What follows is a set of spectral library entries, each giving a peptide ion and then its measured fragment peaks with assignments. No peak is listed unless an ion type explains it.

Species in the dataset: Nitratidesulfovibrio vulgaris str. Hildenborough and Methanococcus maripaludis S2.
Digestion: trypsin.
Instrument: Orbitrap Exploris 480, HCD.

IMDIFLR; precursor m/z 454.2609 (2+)
	[104.05,4] (imm. M)
	[120.08,3] (imm. F)
	[158.09,1] (y1-NH3)
	[175.12,8] (y1)
	[201.13,2] (int(DI-CO))
	[217.14,41] (a2)
	[229.12,2] (int(DI))
	[233.17,1] (int(IF-CO))
	[245.13,6] (b2)
	[247.08,2] (int(MD))
	[261.16,2] (int(IF))
	[271.18,3] (y2-NH3)
	[288.20,3] (y2)
	[360.16,7] (b3)
	[376.19,4] (int(DIF))
	[418.25,5] (y3-NH3)
	[435.27,12] (y3)
	[507.23,1] (int(MDIF))
	[548.36,30] (y4)
	[646.36,2] (y5-NH3)
	[663.39,100] (y5)
	[776.41,1] (y6-H2O)
	[794.43,62] (y6)
Estimated confidence: confident

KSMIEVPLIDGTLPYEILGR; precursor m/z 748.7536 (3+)
	[175.12,7] (y1)
	[390.17,4] (int(PYE))
	[393.22,4] (b7^2)
	[424.24,22] (y7^2)
	[439.26,5] (int(IEVP))
	[458.31,5] (y4)
	[587.35,9] (y5)
	[688.37,28] (b6)
	[750.42,12] (y6)
	[847.47,100] (y7)
	[898.51,25] (b8)
	[960.56,9] (y8)
	[1011.60,11] (b9)
	[1118.63,4] (y10)
	[1233.65,8] (y11)
	[1266.69,10] (b12-H2O)
	[1284.70,6] (b12)
Estimated confidence: confident

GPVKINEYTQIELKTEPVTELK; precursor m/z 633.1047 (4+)
	[101.07,13] (imm. Q)
	[102.06,15] (imm. E)
	[127.09,28] (a2)
	[129.10,82] (y1-H2O)
	[136.08,100] (imm. Y)
	[147.11,20] (y1)
	[155.08,26] (b2)
	[169.13,12] (int(PV-CO))
	[197.13,9] (int(PV))
	[215.14,11] (int(IE-CO))
	[230.11,24] (int(TQ))
	[242.19,11] (y2-H2O)
	[243.13,14] (int(IE))
	[260.20,24] (y2)
	[343.71,16] (y6^2)
	[490.29,20] (y4)
	[501.77,13] (b9^2)
	[522.81,11] (y9^2)
	[579.34,12] (y10^2)
	[609.38,13] (b6)
	[628.60,10] (precursor-H2O^4)
	[628.85,10] (precursor-NH3^4)
	[634.86,21] (y11-H2O^2)
	[643.86,17] (y11^2)
	[686.41,57] (y6)
	[700.41,52] (y12^2)
	[738.42,68] (b7)
	[755.43,16] (y13-H2O^2)
	[755.93,34] (y13-NH3^2)
	[764.44,28] (y13^2)
	[814.96,56] (y14^2)
	[896.50,10] (y15^2)
	[898.49,10] (y8-H2O)
	[901.48,20] (b8)
	[916.50,46] (y8)
	[1044.60,19] (y9)
	[1157.68,12] (y10)
	[1286.73,10] (y11)
Estimated confidence: confident

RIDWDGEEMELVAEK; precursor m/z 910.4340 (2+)
	[102.06,13] (imm. E)
	[104.05,18] (imm. M)
	[129.10,79] (y1-H2O)
	[130.09,24] (y1-NH3)
	[147.11,61] (y1)
	[171.11,6] (int(VA))
	[201.09,8] (int(AE))
	[258.15,34] (y2-H2O)
	[261.09,8] (int(EM))
	[276.16,42] (y2)
	[347.19,95] (y3)
	[385.22,51] (b3)
	[446.26,45] (y4)
	[501.22,12] (b8^2)
	[559.35,29] (y5)
	[566.74,9] (b9^2)
	[631.26,51] (b10^2)
	[686.33,62] (b5)
	[687.80,29] (b11^2)
	[737.34,9] (b12^2)
	[737.84,9] (b12^2 iso1)
	[872.39,20] (b7)
	[901.93,40] (precursor-NH3^2)
	[1001.43,49] (b8)
	[1132.48,28] (b9)
	[1134.53,29] (y10)
	[1261.52,100] (b10)
	[1374.60,71] (b11)
	[1435.64,15] (y12)
	[1445.68,18] (a12)
	[1473.67,52] (b12)
	[1516.71,7] (a13)
	[1517.71,8] (a13 iso1)
	[1544.71,30] (b13)
Estimated confidence: confident

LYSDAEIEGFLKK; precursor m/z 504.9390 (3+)
	[102.06,13] (imm. E)
	[120.08,5] (imm. F)
	[129.10,22] (y1-H2O)
	[130.09,4] (y1-NH3)
	[136.08,100] (imm. Y)
	[147.11,13] (y1)
	[175.07,8] (int(SD-CO))
	[187.07,5] (int(DA))
	[201.09,12] (int(AE))
	[203.07,21] (int(SD))
	[205.10,3] (int(GF))
	[215.14,3] (int(EI-CO))
	[223.11,9] (int(YS-CO))
	[242.19,6] (int(LK))
	[243.13,4] (int(EI))
	[249.16,68] (a2)
	[251.10,6] (int(YS))
	[274.10,21] (int(SDA))
	[275.21,15] (y2)
	[277.16,10] (b2)
	[314.17,3] (int(AEI))
	[316.12,7] (int(DAE))
	[334.14,6] (int(EGF))
	[348.12,6] (int(YSD-H2O))
	[352.21,5] (y6-H2O^2)
	[366.13,10] (int(YSD))
	[388.29,8] (y3)
	[403.15,27] (int(SDAE))
	[417.76,4] (y7^2)
	[437.17,4] (int(YSDA))
	[447.22,5] (int(IEGF))
	[473.28,5] (y8-H2O^2)
	[482.28,3] (y8^2)
	[517.80,15] (y9^2)
	[535.36,5] (y4)
	[575.31,13] (y10^2)
	[592.38,38] (y5)
	[609.82,5] (y11-H2O^2)
	[618.83,43] (y11^2)
	[661.29,4] (b6-H2O)
	[679.29,5] (b6)
	[691.36,5] (y12-H2O^2)
	[700.36,16] (y12^2)
	[703.41,9] (y6-H2O)
	[721.43,53] (y6)
	[834.51,48] (y7)
	[945.54,5] (y8-H2O)
	[963.55,25] (y8)
	[1034.59,15] (y9)
	[1149.61,13] (y10)
	[1236.64,7] (y11)
Estimated confidence: confident

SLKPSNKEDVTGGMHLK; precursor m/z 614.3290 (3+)
	[110.07,11] (imm. H)
	[129.10,100] (y1-H2O)
	[130.09,5] (y1-NH3)
	[147.11,14] (y1)
	[173.13,23] (a2)
	[201.13,7] (b2)
	[260.20,6] (y2)
	[397.26,5] (y3)
	[427.23,5] (int(KPSN))
	[500.26,8] (b9^2)
	[547.62,12] (y15^3)
	[608.32,7] (precursor-H2O^3)
	[642.34,14] (y6)
	[708.36,6] (y13^2)
	[743.39,27] (y7)
	[747.88,9] (y14-H2O^2)
	[748.37,11] (y14-NH3^2)
	[756.88,63] (y14^2)
	[820.93,9] (y15^2)
	[842.46,9] (y8)
	[957.48,14] (y9)
	[1086.53,9] (y10)
Estimated confidence: confident